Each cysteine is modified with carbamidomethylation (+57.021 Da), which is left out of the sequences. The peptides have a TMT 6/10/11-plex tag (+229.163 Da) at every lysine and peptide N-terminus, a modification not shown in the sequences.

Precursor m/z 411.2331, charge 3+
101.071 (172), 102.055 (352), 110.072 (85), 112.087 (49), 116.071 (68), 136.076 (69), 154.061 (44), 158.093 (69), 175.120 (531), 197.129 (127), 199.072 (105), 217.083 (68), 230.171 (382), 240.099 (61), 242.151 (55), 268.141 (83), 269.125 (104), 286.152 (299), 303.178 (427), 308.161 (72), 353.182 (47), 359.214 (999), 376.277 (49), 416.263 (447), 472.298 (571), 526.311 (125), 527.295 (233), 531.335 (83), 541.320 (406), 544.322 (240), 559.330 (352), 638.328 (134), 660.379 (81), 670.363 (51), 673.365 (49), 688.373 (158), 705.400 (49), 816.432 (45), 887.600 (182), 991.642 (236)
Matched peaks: 175.120 (y_1 +R), 303.178 (y_2 +Q), 416.263 (y_3 +I), 544.322 (y_4 +Q), 673.365 (y_5 +E), 359.214 (b_1 +E), 472.298 (b_2 +L), 559.330 (b_3 +S), 688.373 (b_4 +E), 816.432 (b_5 +Q), 158.093 (y_1-NH3), 286.152 (y_2-NH3), 526.311 (y_4-H2O), 527.295 (y_4-NH3), 541.320 (b_3-H2O), 670.363 (b_4-H2O), 531.335 (a_3), 660.379 (a_4), 199.072 (SE-H2O internal), 217.083 (SE internal), 242.151 (QI internal), 101.071 (imm(Q)), 102.055 (imm(E)), 112.087 (imm(R-NH3)), 230.171 (cleaved tag)
Rank 1: ELSEQIQR
Estimated probability: 0.99
Modifications: only the fixed ones | Calculated monoisotopic mass: 1230.6771 Da | Explained intensity: 82% | Cleavages seen: 7 of 7 | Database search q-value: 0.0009 | Protein: Ezrin (EZR, P15311) | Observed mass: 1230.677 Da | Stretches of unproven order: none

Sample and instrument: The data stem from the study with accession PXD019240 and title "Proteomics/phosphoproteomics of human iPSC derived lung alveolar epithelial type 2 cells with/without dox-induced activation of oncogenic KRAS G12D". Source species: Homo sapiens. Conditions of this sample: strain: iPSC line with NKX2-1 GFP and SFTPC tdTomato reporters; material: iPSC-derived alveolar epithelial type 2 cells; genotype: doxycycline-inducible KRAS G12D in AAVS1; extract: whole proteome; tmt mix: doxycycline vs vehicle. Peptides were produced with trypsin as the protease. The peptides were measured on Q Exactive HF-X. The peak lists were processed by MaxQuant, which moves fragments of known charge to their 1+ m/z.